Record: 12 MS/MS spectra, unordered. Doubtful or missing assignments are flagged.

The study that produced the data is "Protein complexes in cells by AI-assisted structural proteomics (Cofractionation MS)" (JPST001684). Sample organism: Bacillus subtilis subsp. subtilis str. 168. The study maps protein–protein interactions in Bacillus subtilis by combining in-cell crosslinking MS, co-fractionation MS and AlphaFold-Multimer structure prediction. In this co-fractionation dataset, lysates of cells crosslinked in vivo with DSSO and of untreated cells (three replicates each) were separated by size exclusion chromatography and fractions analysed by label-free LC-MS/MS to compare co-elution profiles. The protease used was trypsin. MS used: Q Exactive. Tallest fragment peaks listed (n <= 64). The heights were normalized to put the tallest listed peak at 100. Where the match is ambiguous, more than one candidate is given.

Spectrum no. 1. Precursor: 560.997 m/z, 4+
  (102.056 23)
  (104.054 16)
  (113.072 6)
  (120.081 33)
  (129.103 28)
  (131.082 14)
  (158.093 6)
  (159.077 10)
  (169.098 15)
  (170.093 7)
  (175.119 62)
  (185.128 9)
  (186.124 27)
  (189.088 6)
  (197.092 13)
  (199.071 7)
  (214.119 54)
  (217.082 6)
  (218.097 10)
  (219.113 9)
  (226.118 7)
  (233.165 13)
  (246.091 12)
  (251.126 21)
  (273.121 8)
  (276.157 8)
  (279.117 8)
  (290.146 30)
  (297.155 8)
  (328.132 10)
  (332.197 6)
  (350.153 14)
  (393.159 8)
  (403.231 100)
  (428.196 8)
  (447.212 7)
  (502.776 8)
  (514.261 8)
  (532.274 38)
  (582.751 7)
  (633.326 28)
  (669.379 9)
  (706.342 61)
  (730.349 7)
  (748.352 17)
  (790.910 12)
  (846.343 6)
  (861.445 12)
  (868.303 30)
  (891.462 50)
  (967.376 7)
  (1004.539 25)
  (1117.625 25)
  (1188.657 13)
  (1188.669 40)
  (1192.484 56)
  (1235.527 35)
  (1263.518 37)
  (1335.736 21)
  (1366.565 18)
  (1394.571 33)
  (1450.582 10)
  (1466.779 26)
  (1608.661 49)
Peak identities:
- 175.12: y1 +R
- 290.15: y2 +D
- 403.23: y3 +L
- 532.27: y4 +E
- 633.33: y5 +T
- 748.35: y6 +D
- 159.08: b2 +AS
- 868.30: b8
- 967.38: b9 +V
- 1192.48: b11 +PQ
- 1263.52: b12 +A
- 1394.57: b13 +M
- 1608.66: b15 +VD
- 158.09: y1-NH3
- 273.12: y2-NH3
- 514.26: y4-H2O
- 131.08: a2
- 1235.53: a12
- 1366.57: a13
- 189.09: internal DT-CO
- 199.07: internal DT-H2O
- 217.08: internal DT
- 226.12: internal PQ
- 297.16: internal PQA
- 428.20: internal PQAM
- 102.06: immonium E
- 104.05: immonium M
Best hit: ASENAEIDVPQAMVDTELDR, carrying a calcium ion in place of two protons (+37.947 Da) at an undetermined site, high, 90%

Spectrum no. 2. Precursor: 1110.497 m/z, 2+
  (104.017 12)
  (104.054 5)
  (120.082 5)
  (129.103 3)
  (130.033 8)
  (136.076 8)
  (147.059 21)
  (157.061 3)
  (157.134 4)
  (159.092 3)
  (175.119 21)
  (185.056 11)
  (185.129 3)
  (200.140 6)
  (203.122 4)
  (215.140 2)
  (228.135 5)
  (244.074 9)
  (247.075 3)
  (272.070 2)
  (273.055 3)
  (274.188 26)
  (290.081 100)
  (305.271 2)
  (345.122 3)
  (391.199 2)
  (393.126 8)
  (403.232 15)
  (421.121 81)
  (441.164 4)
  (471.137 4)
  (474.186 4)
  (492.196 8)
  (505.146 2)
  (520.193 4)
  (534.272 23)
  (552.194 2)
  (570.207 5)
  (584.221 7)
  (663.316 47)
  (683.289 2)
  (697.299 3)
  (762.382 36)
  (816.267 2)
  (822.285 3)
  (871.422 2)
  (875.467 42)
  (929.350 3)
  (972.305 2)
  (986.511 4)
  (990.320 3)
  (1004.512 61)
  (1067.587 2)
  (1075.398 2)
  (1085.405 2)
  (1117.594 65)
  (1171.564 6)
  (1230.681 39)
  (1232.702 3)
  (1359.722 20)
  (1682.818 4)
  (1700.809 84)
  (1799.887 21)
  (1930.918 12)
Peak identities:
- 175.12: y1 +R
- 274.19: y2 +V
- 403.23: y3 +E
- 534.27: y4 +M
- 663.32: y5 +E
- 762.38: y6 +V
- 875.47: y7 +L
- 1004.51: y8 +E
- 1117.59: y9 +L
- 1230.68: y10 +L
- 1359.72: y11 +E
- 1700.81: y14 +D[-18.0106]DE
- 1799.89: y15 +V
- 1930.92: y16 +M
- 290.08: b2 +C[+71.0371]D
- 421.12: b3 +M
- 520.19: b4 +V
- 990.32: b8
- 272.07: b2-H2O
- 972.31: b8-H2O
- 147.06: a1
- 393.13: a3
- 492.20: a4
- 247.08: internal DM
- 441.16: internal VD[-18.0106]DE
- 471.14: internal D[-18.0106]DEE
- 104.05: immonium M
Best hit: C[+71.0371]DMVD[-18.0106]DEELLELVEMEVR, very low, 15%; C[+71.0371]DMVDD[-18.0106]EELLELVEMEVR, very low, 15%; C[+71.0371]DMVDDE[-18.0106]ELLELVEMEVR, very low, 5%

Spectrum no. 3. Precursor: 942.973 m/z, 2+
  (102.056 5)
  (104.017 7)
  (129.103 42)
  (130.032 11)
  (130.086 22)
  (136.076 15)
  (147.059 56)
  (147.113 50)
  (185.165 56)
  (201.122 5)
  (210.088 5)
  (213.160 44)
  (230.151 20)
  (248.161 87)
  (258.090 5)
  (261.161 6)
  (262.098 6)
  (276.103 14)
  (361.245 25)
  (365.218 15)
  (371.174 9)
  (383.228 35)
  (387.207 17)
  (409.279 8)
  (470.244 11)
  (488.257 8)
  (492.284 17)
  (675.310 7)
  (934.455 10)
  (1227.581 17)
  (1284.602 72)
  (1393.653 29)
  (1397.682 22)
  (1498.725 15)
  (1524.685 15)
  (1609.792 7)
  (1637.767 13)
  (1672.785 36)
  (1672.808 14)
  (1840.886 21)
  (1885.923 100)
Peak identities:
- 147.11: y1 +K
- 248.16: y2 +T
- 361.25: y3 +L
- 492.28: y4 +M
- 1227.58: y11
- 1284.60: y12 +G
- 1397.68: y13 +I
- 1498.73: y14 +T
- 1672.79: y15 +C[+71.0371]
- 213.16: b2 +IV
- 387.21: b3 +C[+71.0371]
- 488.26: b4 +T
- 1393.65: b13
- 1524.69: b14 +M
- 1637.77: b15 +L
- 129.10: y1-H2O
- 130.09: y1-NH3
- 230.15: y2-H2O
- 470.24: b4-H2O
- 185.17: a2
- 1609.79: a15
- 934.46: precursor-NH3²⁺
- 201.12: internal SI
- 258.09: internal C[+71.0371]T-H2O
- 276.10: internal C[+71.0371]T
- 102.06: immonium E
Best hit: IVC[Propionamide]TIGPASESIEMLTK with a sodium ion in place of a proton (+21.982 Da) (unlocalised), low, 40%

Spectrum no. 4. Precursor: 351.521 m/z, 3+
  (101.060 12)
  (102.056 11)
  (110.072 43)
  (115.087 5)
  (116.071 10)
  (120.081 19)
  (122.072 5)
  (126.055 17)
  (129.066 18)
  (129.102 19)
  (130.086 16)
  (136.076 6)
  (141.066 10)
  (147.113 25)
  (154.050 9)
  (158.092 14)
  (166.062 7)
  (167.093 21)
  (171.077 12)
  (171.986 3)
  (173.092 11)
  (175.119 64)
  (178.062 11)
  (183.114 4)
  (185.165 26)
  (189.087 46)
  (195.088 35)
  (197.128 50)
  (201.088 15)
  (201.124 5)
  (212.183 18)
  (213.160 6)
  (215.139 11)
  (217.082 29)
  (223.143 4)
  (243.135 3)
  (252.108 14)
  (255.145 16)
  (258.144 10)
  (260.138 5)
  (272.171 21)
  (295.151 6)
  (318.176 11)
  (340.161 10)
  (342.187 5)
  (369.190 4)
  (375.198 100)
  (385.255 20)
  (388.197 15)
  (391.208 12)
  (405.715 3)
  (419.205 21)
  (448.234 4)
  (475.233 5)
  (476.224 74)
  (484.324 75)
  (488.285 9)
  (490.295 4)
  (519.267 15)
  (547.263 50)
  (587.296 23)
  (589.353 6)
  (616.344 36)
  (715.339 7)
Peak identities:
- 175.12: y1 +R
- 318.18: y2 +E[Methyl]
- 375.20: y3 +G
- 488.29: y4 +L
- 616.34: y6 +GA
- 405.72: y8²⁺ +GH
- 243.14: b2 +EI
- 158.09: y1-NH3
- 419.21: b4-H2O
- 476.22: b5-H2O
- 547.26: b6-H2O
- 102.06: a1
- 215.14: a2
- 252.11: internal GHG
- 110.07: immonium H
Best hit: EIGHGALGE[Methyl]R, high, 90%

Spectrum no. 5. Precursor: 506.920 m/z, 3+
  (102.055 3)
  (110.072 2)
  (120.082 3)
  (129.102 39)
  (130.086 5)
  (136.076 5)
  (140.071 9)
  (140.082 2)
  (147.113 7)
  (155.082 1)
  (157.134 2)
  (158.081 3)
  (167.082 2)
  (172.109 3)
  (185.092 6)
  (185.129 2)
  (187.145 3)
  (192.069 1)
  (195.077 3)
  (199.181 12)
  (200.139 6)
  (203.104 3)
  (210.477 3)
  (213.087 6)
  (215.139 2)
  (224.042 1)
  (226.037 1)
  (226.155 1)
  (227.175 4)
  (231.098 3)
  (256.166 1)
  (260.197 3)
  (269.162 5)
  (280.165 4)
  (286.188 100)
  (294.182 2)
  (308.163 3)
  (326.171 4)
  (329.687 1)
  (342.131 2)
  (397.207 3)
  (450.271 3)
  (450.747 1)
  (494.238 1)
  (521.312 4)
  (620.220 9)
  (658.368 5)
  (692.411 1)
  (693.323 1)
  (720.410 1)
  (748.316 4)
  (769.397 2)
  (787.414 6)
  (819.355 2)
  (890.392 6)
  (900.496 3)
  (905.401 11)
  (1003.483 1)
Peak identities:
- 286.19: y2 +PR[Methyl]
- 693.32: y5 +EYD
- 905.40: y7 +PD
- 231.10: b2 +ET
- 172.11: y1-NH3
- 269.16: y2-NH3
- 213.09: b2-H2O
- 326.17: b3-H2O
- 397.21: b4-H2O
- 102.06: a1
- 203.10: a2
- 157.13: internal LA-CO
- 185.13: internal LA
- 187.15: internal TL-CO
- 200.14: internal AK
- 215.14: internal TL
- 226.16: internal KP
- 256.17: internal LAA
- 342.13: internal PDE
- 620.22: internal PDEYD
- 136.08: immonium Y
Best hit: ETLAAKPDEYDPR[Methyl], low, 40%

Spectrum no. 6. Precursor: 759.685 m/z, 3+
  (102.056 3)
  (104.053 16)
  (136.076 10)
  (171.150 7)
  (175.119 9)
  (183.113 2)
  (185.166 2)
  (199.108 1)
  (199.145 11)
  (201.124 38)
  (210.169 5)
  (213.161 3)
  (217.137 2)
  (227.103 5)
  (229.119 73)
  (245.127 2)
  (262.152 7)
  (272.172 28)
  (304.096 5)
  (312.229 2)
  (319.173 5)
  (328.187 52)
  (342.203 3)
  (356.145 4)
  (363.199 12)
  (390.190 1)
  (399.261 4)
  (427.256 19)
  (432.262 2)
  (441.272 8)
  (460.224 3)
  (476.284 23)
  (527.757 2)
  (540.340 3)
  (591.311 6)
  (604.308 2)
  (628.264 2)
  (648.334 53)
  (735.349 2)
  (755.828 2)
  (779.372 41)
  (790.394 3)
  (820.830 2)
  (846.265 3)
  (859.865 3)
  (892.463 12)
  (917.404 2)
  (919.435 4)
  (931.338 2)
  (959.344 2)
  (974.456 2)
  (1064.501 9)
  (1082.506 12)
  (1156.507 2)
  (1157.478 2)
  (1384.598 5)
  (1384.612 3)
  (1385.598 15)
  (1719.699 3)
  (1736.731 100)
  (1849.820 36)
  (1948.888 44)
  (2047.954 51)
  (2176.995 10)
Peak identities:
- 175.12: y1 +R
- 262.15: y2 +S
- 363.20: y3 +T
- 476.28: y4 +I
- 591.31: y5 +D
- 648.33: y6 +G
- 779.37: y7 +M
- 390.19: y7²⁺
- 892.46: y8 +I
- 1064.50: y10 +GD
- 820.83: y14²⁺
- 229.12: b2 +VE
- 328.19: b3 +V
- 427.26: b4 +V
- 540.34: b5 +I
- 790.39: b7 +PE[Cation:Al]
- 919.44: b8 +E
- 1082.51: b9 +Y
- 1385.60: b12 +MGD
- 245.13: y2-NH3
- 1719.70: y15-H2O
- 201.12: a2
- 399.26: a4
- 171.15: internal VV-CO
- 185.17: internal VI-CO
- 199.15: internal VV
- 213.16: internal VI
- 304.10: internal MGD
- 312.23: internal VVI
- 441.27: internal EVVI
- 102.06: immonium E
- 104.05: immonium M
- 136.08: immonium Y
Best hit: VEVVIPEEYMGDIMGDITSR, carrying an aluminium ion in place of three protons (+23.958 Da) at an undetermined site, high, 90%

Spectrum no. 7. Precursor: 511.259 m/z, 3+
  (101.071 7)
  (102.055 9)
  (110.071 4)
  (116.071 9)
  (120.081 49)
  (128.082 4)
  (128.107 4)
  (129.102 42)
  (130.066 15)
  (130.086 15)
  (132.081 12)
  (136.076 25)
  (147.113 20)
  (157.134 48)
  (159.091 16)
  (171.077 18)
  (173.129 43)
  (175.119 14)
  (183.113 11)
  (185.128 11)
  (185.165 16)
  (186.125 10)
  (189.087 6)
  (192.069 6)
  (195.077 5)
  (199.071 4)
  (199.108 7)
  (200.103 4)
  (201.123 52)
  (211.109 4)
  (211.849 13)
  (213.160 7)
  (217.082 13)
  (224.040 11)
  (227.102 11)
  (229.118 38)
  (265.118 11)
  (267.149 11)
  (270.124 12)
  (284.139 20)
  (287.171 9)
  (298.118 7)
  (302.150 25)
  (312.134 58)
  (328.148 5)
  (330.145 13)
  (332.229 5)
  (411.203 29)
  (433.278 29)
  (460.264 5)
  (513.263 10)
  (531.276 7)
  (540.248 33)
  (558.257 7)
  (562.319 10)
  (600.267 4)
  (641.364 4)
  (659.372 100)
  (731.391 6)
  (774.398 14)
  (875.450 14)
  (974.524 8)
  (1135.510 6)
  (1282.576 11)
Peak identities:
- 147.11: y1 +K
- 332.23: y3 +GK
- 433.28: y4 +T
- 562.32: y5 +E
- 659.37: y6 +P
- 774.40: y7 +D
- 875.45: y8 +T
- 974.52: y9 +V
- 330.15: b2 +E[Methyl]W
- 558.26: b4 +VE
- 129.10: y1-H2O
- 130.09: y1-NH3
- 641.36: y6-H2O
- 312.13: b2-H2O
- 411.20: b3-H2O
- 540.25: b4-H2O
- 116.07: a1
- 302.15: a2
- 287.17: internal TGK
- 328.15: internal PET
- 102.06: immonium E
- 159.09: immonium W
Best hit: E[Methyl]WVEVTDPETGKK, high, 90%

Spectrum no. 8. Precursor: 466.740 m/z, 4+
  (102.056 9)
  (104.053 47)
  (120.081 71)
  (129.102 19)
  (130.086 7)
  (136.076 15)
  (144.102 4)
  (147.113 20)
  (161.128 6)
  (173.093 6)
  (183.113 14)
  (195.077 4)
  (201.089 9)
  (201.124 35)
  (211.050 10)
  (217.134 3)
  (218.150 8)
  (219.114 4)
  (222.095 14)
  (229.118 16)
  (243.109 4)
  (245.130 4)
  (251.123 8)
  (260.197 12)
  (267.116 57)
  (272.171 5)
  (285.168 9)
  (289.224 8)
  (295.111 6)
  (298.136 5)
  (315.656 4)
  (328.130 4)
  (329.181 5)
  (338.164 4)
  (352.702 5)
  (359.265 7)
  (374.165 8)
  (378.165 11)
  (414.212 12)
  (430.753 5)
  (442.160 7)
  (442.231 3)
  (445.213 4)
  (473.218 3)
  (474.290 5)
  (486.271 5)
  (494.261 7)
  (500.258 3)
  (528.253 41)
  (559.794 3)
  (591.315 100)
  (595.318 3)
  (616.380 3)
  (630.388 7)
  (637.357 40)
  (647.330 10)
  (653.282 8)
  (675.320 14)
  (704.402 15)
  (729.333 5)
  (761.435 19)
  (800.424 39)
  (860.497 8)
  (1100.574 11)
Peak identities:
- 147.11: y1 +K
- 289.22: y2 +K[Methyl]
- 630.39: y5 +NQV
- 761.44: y6 +M
- 860.50: y7 +V
- 430.75: y7²⁺
- 559.79: y9²⁺ +EE
- 595.32: y10²⁺ +A
- 285.17: b2 +RQ
- 414.21: b3 +E
- 528.25: b4 +N
- 675.32: b5 +F
- 338.16: b5²⁺
- 129.10: y1-H2O
- 130.09: y1-NH3
- 486.27: y8-H2O²⁺
- 1100.57: y9-H2O
- 729.33: b6-NH3
- 500.26: a4
- 647.33: a5
- 473.22: internal VMNQ
- 102.06: immonium E
- 104.05: immonium M
- 120.08: immonium F
Best hit: RQENFAEEVMNQVK[Methyl]K, high, 90%

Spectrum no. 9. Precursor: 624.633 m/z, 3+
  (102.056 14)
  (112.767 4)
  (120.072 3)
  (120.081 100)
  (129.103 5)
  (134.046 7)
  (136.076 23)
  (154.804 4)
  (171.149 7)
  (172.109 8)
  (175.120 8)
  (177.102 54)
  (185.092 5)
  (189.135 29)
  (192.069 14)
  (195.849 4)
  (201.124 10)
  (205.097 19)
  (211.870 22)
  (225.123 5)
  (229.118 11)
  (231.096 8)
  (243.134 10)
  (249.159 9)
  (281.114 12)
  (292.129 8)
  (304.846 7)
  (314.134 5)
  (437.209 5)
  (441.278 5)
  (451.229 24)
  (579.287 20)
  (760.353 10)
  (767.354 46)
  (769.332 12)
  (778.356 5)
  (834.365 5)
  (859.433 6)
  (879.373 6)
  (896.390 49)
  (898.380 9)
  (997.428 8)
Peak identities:
- 189.14: y1 +R[Methyl]
- 451.23: y3 +FD
- 579.29: y4 +Q
- 767.35: y6 +GM
- 896.39: y7 +E
- 205.10: b2 +GF
- 778.36: b7
- 172.11: y1-NH3
- 879.37: y7-NH3
- 760.35: b7-H2O
- 177.10: a2
- 201.12: internal EV-CO
- 225.12: internal EL-H2O
- 229.12: internal EV
- 231.10: internal TE
- 243.13: internal EL
- 102.06: immonium E
- 120.08: immonium F
Best hit: GFTTELEVVEGMQFDR[Methyl], very low, 25%; GFTTELEVVEGMQFD[Methyl]R, very low, 15%

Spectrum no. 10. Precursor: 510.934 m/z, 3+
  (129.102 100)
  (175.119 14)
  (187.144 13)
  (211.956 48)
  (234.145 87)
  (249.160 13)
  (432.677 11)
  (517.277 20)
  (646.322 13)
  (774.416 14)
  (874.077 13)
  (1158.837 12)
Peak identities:
- 175.12: y1 +R
- 517.28: y4 +E[Methyl]AQ
- 646.32: y5 +E
- 774.42: y6 +K
Best hit: KQAQDSVKEE[Methyl]AQR, very low, 35%

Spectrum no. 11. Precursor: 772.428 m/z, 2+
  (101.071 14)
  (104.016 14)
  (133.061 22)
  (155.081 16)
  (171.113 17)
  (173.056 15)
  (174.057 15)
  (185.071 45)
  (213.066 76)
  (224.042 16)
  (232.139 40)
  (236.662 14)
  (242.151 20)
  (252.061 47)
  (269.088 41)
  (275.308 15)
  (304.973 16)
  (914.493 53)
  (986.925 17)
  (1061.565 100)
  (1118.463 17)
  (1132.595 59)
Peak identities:
- 232.14: y2 +GR
- 914.49: y8
- 1061.57: y9 +F
- 1132.60: y10 +A
- 171.11: b2 +LG
- 101.07: immonium Q
Best hit: LGIQAFE[Methyl]PTLVEGR, very low, 20%; LGIQAFEPTLVE[Methyl]GR, very low, 15%

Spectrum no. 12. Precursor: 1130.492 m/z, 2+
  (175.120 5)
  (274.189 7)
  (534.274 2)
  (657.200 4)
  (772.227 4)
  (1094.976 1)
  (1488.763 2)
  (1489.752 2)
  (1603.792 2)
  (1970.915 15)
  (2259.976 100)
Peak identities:
- 175.12: y1 +R
- 274.19: y2 +V
- 534.27: y4 +ME
- 1488.76: y12
- 1603.79: y13 +D
- 1970.92: y16 +MVD[+21.9819]
- 657.20: b5
- 772.23: b6 +D
- 2259.98: precursor
Best hit: C[Propionamide]DMVDDEELLELVEMEVR with a sodium ion in place of a proton (+21.982 Da) (unlocalised), low, 40%